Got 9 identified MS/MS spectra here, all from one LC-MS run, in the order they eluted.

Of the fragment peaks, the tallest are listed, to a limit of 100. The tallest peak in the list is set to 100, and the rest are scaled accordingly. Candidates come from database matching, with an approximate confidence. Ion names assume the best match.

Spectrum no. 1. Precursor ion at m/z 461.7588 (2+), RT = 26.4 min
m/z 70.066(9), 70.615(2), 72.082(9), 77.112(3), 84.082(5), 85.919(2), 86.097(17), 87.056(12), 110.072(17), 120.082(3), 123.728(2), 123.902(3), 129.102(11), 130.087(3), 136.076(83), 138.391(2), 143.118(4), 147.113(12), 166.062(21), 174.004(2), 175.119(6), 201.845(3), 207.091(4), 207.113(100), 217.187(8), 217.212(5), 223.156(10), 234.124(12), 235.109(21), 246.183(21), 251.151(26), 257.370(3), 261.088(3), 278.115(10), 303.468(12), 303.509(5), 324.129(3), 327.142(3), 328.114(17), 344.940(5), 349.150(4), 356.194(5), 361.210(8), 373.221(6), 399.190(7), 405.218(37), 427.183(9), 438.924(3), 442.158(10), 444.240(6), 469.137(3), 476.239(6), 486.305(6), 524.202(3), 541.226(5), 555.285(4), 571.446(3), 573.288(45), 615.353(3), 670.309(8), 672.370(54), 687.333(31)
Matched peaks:
* 175.119 = y1 +R
* 373.221 = y3 +PT
* 486.305 = y4 +L
* 615.353 = y5 +E
* 672.370 = y6 +G
* 405.218 = y7^2+ +H
* 251.151 = b2 +IH
* 356.194 = y3-NH3
* 223.156 = a2
* 324.129 = internal-HGE
* 70.066 = imm. P
* 86.097 = imm. L/I
* 110.072 = imm. H
Putative IDs:
* IHGELPTR	confident
Monoisotopic mass: 921.5032 Da
Explained intensity: 26%

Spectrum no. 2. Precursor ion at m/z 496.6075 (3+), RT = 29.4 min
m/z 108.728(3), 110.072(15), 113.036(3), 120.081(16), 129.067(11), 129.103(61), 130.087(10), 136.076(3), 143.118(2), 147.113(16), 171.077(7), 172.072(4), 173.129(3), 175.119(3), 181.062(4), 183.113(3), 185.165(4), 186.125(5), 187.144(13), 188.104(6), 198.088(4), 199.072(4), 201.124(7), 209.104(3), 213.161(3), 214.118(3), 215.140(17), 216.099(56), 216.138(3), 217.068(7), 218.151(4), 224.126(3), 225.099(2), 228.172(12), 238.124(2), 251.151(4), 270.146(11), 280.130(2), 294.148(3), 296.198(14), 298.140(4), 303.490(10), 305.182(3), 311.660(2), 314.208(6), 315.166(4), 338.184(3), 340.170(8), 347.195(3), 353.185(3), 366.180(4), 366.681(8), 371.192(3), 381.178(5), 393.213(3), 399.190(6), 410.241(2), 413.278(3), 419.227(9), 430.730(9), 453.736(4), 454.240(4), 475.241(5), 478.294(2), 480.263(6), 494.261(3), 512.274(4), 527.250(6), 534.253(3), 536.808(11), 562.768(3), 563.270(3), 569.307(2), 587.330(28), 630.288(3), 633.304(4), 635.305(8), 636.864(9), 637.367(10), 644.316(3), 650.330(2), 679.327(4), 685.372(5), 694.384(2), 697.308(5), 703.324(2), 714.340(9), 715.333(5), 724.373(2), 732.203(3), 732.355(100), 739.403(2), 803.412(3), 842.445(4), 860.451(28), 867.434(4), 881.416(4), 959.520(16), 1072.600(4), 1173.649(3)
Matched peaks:
* 147.113 = y1 +K
* 218.151 = y2 +A
* 305.182 = y3 +S
* 419.227 = y4 +N
* 534.253 = y5 +D
* 635.305 = y6 +T
* 732.355 = y7 +P
* 366.681 = y7^2+
* 860.451 = y8 +K
* 430.730 = y8^2+
* 959.520 = y9 +V
* 480.263 = y9^2+
* 1072.600 = y10 +L
* 536.808 = y10^2+
* 1173.649 = y11 +T
* 587.330 = y11^2+
* 636.864 = y12^2+ +V
* 216.099 = b2 +TN
* 315.166 = b3 +V
* 129.103 = y1-H2O
* 130.087 = y1-NH3
* 201.124 = y2-NH3
* 714.340 = y7-H2O
* 715.333 = y7-NH3
* 842.445 = y8-H2O
* 685.372 = y13-NH3^2+
* 198.088 = b2-H2O
* 199.072 = b2-NH3
* 298.140 = b3-NH3
* 399.190 = b4-NH3
* 512.274 = b5-NH3
* 188.104 = a2
* 185.165 = internal-LV-CO
* 186.125 = internal-NV-CO
* 187.144 = internal-TL-CO
* 213.161 = internal-LV
* 214.118 = internal-NV
* 215.140 = internal-TL
* 228.172 = internal-VK
* 296.198 = internal-VTL-H2O
* 314.208 = internal-VTL
* 413.278 = internal-VTLV
* 637.367 = y12^2+ M+1
Putative IDs:
* TNVTLVKPTDNSAK	confident
Monoisotopic mass: 1486.7991 Da
Explained intensity: 69%

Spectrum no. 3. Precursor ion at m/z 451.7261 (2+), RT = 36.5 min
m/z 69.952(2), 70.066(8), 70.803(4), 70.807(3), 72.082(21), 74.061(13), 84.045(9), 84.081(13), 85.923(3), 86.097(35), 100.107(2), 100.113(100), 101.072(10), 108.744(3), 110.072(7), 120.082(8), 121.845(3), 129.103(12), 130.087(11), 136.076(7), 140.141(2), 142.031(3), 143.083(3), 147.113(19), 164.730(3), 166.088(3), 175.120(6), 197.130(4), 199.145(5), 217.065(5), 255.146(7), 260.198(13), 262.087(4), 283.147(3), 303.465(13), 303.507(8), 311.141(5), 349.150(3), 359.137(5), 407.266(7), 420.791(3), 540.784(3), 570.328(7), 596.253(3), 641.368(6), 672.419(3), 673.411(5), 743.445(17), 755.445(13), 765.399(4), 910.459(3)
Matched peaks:
* 147.113 = y1 +K
* 260.198 = y2 +L
* 407.266 = y3 +F
* 570.328 = y4 +Y
* 641.368 = y5 +A
* 262.087 = b2 +M[+15.9949]N
* 129.103 = y1-H2O
* 130.087 = y1-NH3
* 349.150 = internal-NAY
* 84.081 = imm. K-NH3
* 86.097 = imm. L/I
* 120.082 = imm. F
* 136.076 = imm. Y
Putative IDs:
* M[+15.9949]NAYFLK	confident
Monoisotopic mass: 901.4368 Da
Explained intensity: 32%

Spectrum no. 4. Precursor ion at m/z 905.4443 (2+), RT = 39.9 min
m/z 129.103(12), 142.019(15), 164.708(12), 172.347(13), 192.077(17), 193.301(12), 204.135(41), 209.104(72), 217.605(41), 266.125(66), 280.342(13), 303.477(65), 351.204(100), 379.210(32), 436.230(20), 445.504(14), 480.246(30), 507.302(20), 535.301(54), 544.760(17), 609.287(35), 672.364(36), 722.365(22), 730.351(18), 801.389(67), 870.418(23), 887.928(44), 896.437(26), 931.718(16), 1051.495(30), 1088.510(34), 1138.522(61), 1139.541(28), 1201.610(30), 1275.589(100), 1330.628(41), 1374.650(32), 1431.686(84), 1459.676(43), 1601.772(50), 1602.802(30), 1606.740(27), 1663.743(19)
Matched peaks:
* 204.135 = y2 +GK
* 351.204 = y3 +F
* 480.246 = y4 +E
* 609.287 = y5 +E
* 722.365 = y6 +I
* 1051.495 = y9 +AEE
* 1138.522 = y10 +S
* 1275.589 = y11 +H
* 1374.650 = y12 +V
* 1431.686 = y13 +G
* 1601.772 = y15 +GI
* 801.389 = y15^2+
* 209.104 = b2 +AH
* 266.125 = b3 +G
* 379.210 = b4 +I
* 436.230 = b5 +G
* 535.301 = b6 +V
* 672.364 = b7 +H
* 1088.510 = b11
* 544.760 = b11^2+
* 1201.610 = b12 +I
* 1330.628 = b13 +E
* 1459.676 = b14 +E
* 730.351 = b14^2+
* 1606.740 = b15 +F
* 1663.743 = b16 +G
* 129.103 = y1-H2O
* 507.302 = a6
* 896.437 = p-H2O^2+
Putative IDs:
* AHGIGVHSAEEIEEFGK	confident
Monoisotopic mass: 1808.8693 Da
Explained intensity: 78%

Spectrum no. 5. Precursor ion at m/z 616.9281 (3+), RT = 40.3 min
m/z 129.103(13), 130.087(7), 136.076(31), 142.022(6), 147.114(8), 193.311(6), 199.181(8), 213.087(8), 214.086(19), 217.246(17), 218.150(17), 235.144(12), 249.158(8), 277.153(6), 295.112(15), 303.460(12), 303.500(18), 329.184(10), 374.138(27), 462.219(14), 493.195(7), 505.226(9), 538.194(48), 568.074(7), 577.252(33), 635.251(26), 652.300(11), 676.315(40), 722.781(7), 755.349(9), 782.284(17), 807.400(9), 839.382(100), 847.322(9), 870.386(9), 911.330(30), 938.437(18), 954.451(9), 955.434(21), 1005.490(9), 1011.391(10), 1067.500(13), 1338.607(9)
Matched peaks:
* 147.114 = y1 +K
* 218.150 = y2 +A
* 462.219 = y4 +DE
* 577.252 = y5 +D
* 676.315 = y6 +V
* 839.382 = y7 +Y
* 938.437 = y8 +V
* 1067.500 = y9 +E
* 295.112 = b2 +FM[+15.9949]
* 538.194 = b4 +QD
* 635.251 = b5 +P
* 782.284 = b6 +M[+15.9949]
* 911.330 = b7 +E
* 129.103 = y1-H2O
* 130.087 = y1-NH3
* 329.184 = y3-H2O
* 213.087 = internal-DP
* 374.138 = internal-PM[+15.9949]E
* 493.195 = internal-YVDD
* 136.076 = imm. Y
Putative IDs:
* FM[+15.9949]QDPM[+15.9949]EVYVDDEAK	confident
Monoisotopic mass: 1847.7594 Da
Explained intensity: 67%

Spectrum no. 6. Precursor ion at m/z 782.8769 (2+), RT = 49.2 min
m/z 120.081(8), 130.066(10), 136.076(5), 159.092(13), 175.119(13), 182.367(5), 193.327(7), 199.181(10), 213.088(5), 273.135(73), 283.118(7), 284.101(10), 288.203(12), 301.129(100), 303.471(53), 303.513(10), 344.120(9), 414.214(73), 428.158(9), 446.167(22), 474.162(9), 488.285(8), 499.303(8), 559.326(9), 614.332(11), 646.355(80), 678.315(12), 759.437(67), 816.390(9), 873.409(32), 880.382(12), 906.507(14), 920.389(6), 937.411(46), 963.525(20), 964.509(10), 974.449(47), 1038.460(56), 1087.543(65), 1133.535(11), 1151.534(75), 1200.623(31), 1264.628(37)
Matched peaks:
* 175.119 = y1 +R
* 288.203 = y2 +I
* 880.382 = y7
* 937.411 = y8 +G
* 1038.460 = y9 +T
* 1151.534 = y10 +L
* 1264.628 = y11 +I
* 301.129 = b2 +NW
* 414.214 = b3 +I
* 816.390 = y7-CH4SO
* 873.409 = y8-CH4SO
* 920.389 = y8-NH3
* 974.449 = y9-CH4SO
* 1087.543 = y10-CH4SO
* 1133.535 = y10-H2O
* 1200.623 = y11-CH4SO
* 283.118 = b2-H2O
* 284.101 = b2-NH3
* 273.135 = a2
* 159.092 = imm. W
Putative IDs:
* NWILTGSDDM[+15.9949]QIR	confident
Monoisotopic mass: 1563.7351 Da
Explained intensity: 64%

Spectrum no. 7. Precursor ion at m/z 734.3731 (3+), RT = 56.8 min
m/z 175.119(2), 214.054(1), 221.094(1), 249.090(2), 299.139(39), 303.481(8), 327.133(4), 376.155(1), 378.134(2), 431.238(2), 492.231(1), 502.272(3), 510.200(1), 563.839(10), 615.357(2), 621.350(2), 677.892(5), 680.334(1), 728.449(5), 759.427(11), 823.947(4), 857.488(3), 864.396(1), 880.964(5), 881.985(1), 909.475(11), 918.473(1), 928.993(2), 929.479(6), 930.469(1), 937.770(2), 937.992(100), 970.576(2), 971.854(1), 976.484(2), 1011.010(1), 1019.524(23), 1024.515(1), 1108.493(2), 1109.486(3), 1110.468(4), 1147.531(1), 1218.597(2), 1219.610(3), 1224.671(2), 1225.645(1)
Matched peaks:
* 175.119 = y1 +R
* 431.238 = y3 +QQ
* 502.272 = y4 +A
* 615.357 = y5 +L
* 728.449 = y6 +L
* 857.488 = y7 +E
* 970.576 = y8 +I
* 563.839 = y9^2+ +R
* 621.350 = y10^2+ +D
* 677.892 = y11^2+ +I
* 759.427 = y12^2+ +Y
* 823.947 = y13^2+ +E
* 880.964 = y14^2+ +N
* 909.475 = y15^2+ +G
* 937.992 = y16^2+ +G
* 1019.524 = y17^2+ +Y
* 327.133 = b2 +YY
* 1224.671 = y10-NH3
* 928.993 = y16-H2O^2+
* 929.479 = y16-NH3^2+
* 1011.010 = y17-NH3^2+
* 299.139 = a2
* 221.094 = internal-YG
Putative IDs:
* YYGGNEYIDRIELLAQQR	confident
Monoisotopic mass: 2200.0913 Da
Explained intensity: 85%

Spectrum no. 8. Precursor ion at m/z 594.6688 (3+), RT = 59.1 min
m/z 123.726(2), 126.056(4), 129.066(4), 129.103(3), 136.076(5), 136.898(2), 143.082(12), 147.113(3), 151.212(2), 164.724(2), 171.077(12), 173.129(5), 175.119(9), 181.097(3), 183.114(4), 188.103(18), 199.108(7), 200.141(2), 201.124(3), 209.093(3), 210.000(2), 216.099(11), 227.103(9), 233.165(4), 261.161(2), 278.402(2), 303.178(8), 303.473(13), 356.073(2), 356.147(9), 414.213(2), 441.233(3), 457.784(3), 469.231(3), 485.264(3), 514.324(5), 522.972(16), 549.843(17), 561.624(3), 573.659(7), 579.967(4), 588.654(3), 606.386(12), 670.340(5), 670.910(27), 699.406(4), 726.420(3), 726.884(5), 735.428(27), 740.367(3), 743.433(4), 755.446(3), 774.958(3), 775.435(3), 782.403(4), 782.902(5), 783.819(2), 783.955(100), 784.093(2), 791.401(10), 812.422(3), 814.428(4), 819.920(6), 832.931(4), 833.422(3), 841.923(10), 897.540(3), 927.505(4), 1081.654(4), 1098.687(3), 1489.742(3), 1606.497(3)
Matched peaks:
* 175.119 = y1 +R
* 457.784 = y8^2+
* 514.324 = y9^2+ +L
* 1098.687 = y10 +A
* 549.843 = y10^2+
* 606.386 = y11^2+ +I
* 670.910 = y12^2+ +E
* 735.428 = y13^2+ +E
* 783.955 = y14^2+ +P
* 522.972 = y14^3+
* 216.099 = b2 +NT
* 1081.654 = y10-NH3
* 726.420 = y13-H2O^2+
* 775.435 = y14-NH3^2+
* 188.103 = a2
* 173.129 = internal-TV-CO
* 181.097 = internal-TP-H2O
* 183.114 = internal-TV-H2O
* 199.108 = internal-TP
* 201.124 = internal-TV
* 209.093 = internal-PE-H2O
* 227.103 = internal-PE
* 356.147 = internal-PEE
* 469.231 = internal-PEEI
Putative IDs:
* NTPEEIALATVQALRR	confident
Monoisotopic mass: 1780.9795 Da
Explained intensity: 60%

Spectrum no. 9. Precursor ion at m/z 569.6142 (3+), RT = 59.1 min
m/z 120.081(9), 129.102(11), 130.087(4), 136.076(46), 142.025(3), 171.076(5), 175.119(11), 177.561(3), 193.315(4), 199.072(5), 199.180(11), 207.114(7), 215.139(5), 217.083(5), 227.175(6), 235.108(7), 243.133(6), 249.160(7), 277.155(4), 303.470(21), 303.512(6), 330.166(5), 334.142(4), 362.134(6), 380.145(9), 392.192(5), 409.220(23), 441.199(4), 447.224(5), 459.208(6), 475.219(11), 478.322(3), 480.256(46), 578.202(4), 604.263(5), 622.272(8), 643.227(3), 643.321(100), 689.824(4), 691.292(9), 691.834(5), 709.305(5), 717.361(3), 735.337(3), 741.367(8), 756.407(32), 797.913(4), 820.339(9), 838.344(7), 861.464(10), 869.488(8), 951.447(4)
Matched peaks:
* 175.119 = y1 +R
* 409.220 = y3 +YA
* 480.256 = y4 +A
* 643.321 = y5 +Y
* 756.407 = y6 +I
* 869.488 = y7 +L
* 217.083 = b2 +ES
* 380.145 = b3 +Y
* 622.272 = b5 +IE
* 709.305 = b6 +S
* 838.344 = b7 +E
* 392.192 = y3-NH3
* 199.072 = b2-H2O
* 362.134 = b3-H2O
* 475.219 = b4-H2O
* 604.263 = b5-H2O
* 691.292 = b6-H2O
* 820.339 = b7-H2O
* 199.180 = internal-LI-CO
* 207.114 = internal-YA-CO
* 215.139 = internal-IE-CO
* 227.175 = internal-LI
* 235.108 = internal-YA
* 243.133 = internal-IE
* 249.160 = internal-YI-CO
* 277.155 = internal-YI
* 330.166 = internal-IES
* 459.208 = internal-IESE
* 136.076 = imm. Y
Putative IDs:
* ESYIESELIYAYAR	confident
Monoisotopic mass: 1705.8199 Da
Explained intensity: 76%

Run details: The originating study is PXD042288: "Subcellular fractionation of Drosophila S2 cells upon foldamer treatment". Derived from Drosophila melanogaster. Experimental condition: material: cultured cells; medium: Schneider's Drosophila medium; time: 48 h. The protease used was trypsin. Spectra from Q Exactive HF, fragmentation method HCD.